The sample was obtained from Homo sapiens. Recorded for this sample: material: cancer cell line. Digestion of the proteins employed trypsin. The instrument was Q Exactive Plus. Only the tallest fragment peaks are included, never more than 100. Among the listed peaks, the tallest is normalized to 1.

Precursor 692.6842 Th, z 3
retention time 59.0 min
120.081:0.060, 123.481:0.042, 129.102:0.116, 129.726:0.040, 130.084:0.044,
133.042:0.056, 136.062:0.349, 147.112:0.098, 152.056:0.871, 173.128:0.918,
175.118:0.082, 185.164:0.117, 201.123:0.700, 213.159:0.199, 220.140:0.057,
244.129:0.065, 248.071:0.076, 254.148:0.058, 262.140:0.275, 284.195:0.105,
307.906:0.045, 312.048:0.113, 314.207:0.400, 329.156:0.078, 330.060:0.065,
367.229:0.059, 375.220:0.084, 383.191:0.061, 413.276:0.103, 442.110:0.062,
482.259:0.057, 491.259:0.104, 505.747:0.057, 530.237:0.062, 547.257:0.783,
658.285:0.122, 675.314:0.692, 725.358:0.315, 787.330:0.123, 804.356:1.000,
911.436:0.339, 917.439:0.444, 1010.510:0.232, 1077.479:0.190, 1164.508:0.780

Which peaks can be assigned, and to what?
175.118 -> y1 +R, 547.257 -> y5, 675.314 -> y6 +Q, 804.356 -> y7 +E, 917.439 -> y8 +L, 1077.479 -> y9 +C(+57.02), 1164.508 -> y10 +S, 201.123 -> b2 +TV, 314.207 -> b3 +L, 413.276 -> b4 +V, 530.237 -> y5-NH3, 658.285 -> y6-NH3, 329.156 -> y6-H2O^2, 787.330 -> y7-NH3, 173.128 -> a2, 185.164 -> int(VL-CO), 213.159 -> int(VL), 248.071 -> int(SC(+57.02)), 284.195 -> int(LVA), 133.042 -> immonium C(cam)

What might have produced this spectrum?
TVLVALDTVSC(+57.02)LEQGNNSR
Confidence in the match: confident, 99%
Other contenders: nothing close

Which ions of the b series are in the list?
b2, b3 and b4.

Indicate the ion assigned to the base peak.
Peak at m/z 804.356, assigned y7: the last 7 residues (EQGNNSR), charge 1+.

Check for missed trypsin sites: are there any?
Missed sites: 0.